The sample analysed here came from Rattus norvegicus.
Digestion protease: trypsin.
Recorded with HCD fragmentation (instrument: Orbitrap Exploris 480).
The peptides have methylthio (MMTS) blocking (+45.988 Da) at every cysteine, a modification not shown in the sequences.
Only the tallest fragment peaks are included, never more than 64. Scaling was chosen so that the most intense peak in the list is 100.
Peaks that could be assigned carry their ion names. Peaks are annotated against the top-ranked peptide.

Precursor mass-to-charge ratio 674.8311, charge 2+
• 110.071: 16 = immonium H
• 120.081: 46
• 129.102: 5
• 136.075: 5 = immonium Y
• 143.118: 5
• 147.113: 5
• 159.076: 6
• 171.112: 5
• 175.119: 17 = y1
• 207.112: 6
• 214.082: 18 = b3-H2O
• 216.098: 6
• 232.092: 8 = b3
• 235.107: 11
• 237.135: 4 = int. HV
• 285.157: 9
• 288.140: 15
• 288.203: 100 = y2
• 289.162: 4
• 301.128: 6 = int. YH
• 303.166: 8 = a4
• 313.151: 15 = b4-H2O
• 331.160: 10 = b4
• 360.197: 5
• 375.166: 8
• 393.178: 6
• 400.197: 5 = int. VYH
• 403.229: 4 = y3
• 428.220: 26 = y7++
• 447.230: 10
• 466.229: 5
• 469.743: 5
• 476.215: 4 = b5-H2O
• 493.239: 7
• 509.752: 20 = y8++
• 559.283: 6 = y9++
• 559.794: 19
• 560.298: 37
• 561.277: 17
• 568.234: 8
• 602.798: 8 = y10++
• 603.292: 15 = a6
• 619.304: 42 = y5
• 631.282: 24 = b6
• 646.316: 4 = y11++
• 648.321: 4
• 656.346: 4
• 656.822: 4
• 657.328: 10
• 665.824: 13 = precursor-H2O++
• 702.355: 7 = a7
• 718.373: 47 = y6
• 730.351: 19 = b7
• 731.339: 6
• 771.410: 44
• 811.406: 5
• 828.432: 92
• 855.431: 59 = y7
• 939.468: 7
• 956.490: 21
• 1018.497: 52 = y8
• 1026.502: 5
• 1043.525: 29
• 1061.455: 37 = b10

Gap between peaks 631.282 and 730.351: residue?
Gap 99.069: valine (V), residue mass 99.068.

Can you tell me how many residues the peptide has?
A total of 12 residues.

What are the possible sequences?
- GSSVYHVSEDLR | very strong, 99%

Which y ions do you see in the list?
y1, y2, y3, y5, y6, y7, y8, y9, y10 and y11.

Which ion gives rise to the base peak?
The peak at m/z 288.203 is the ion y2, which here means the last 2 residues (LR), charge 1+.

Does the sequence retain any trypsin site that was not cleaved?
No missed cleavages.

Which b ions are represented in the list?
b3, b4, b6, b7 and b10.